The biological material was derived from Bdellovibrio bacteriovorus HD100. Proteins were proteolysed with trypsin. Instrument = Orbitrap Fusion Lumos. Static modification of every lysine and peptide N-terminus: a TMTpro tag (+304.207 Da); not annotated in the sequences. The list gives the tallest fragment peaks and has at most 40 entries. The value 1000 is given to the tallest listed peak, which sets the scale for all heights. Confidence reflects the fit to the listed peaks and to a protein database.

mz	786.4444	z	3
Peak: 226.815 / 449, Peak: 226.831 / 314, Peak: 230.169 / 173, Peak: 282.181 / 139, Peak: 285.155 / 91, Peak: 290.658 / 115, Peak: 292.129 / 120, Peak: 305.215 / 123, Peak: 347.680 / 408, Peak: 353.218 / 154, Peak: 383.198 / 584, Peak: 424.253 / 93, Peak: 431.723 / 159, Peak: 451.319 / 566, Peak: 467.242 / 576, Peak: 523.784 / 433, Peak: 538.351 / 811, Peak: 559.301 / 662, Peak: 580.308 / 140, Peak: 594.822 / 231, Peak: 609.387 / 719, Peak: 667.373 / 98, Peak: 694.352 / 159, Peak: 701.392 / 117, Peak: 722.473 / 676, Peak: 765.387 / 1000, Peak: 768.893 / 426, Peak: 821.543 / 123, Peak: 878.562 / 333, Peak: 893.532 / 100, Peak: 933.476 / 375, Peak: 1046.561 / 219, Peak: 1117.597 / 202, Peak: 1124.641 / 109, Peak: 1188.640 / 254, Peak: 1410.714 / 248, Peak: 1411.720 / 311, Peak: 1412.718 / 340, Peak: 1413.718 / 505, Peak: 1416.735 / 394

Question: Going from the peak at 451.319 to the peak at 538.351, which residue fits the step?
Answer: The gap is 87.032, which matches serine (S), residue mass 87.032.

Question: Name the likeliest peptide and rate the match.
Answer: AGM[Oxidation]NAPAIAAYQGVLASK [0.99]

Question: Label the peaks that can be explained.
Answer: y_1 +K = 451.319, y_2 +S = 538.351, y_3 +A = 609.387, y_4 +L = 722.473, y_5 +V = 821.543, y_6 +G = 878.562, b_3 +AGM[Oxidation] = 580.308, b_4 +N = 694.352, b_5 +A = 765.387, b_7 +PA = 933.476, b_8 +I = 1046.561, b_9 +A = 1117.597, b_10 +A = 1188.640, b_5-CH4SO = 701.392, b_10-CH4SO = 1124.641, internal PAI = 282.181, internal QGV = 285.155, internal YQ = 292.129, internal APAI = 353.218, internal PAIAA = 424.253, intact tag = 305.215

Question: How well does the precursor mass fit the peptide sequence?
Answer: By calculation the m/z is 786.4429, which means an error of +1.9 ppm.